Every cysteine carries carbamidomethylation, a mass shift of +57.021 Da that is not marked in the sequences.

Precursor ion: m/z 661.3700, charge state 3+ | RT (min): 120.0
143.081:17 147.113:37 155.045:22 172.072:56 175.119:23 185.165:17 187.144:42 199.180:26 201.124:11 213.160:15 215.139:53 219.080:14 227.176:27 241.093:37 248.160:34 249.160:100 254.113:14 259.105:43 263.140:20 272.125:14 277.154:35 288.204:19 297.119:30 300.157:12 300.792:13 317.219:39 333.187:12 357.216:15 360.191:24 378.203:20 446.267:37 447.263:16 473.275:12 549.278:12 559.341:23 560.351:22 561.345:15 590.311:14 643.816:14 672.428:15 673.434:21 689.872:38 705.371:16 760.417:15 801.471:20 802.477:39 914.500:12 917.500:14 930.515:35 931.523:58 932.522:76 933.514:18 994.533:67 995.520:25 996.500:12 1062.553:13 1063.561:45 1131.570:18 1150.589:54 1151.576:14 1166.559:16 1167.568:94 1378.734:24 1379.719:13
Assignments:
| m/z | ion |
|---|---|
| 147.113 | y1 |
| 248.160 | y2 |
| 590.311 | y5 |
| 760.417 | y7 |
| 994.533 | y9 |
| 1378.734 | y13 |
| 689.872 | y13^2 |
| 277.154 | b2 |
| 378.203 | b3 |
| 360.191 | b3-18 |
| 473.275 | b4-18 |
| 249.160 | a2 |
| 254.113 | PSS-18 internal |
| 272.125 | PSS internal |
ID: YITLLPSSLPHAVVQDTK
Reliability: good, 90%
Other possibilities: n/a
Elemental formula: C91H148N22O27; Theoretical neutral mass: 1981.0884 Da; Mass error: -0.1 ppm; Bonds covered: 8 of 17; Stretches of unproven order: Y1-I2, P6-L9, P10-H11, A12-V13, V14-D16
Another precursor seems to contribute: GNSMEEILEGLK/2 at m/z 660.33, with b2 172.072, b3 259.105, y3 317.219, y5 559.341, y6 672.428, y7 801.471, y8 930.515

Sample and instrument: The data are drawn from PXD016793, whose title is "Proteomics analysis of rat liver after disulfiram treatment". The sample was obtained from Rattus norvegicus. Conditions of this sample: strain: Sprague-Dawley; material: liver; treatment: disulfiram; dose: 100 mg/kg body weight; medium: standard diet; time: 12 weeks. The digestion used trypsin. The fragmentation method was HCD, and the measurements were made on Q Exactive.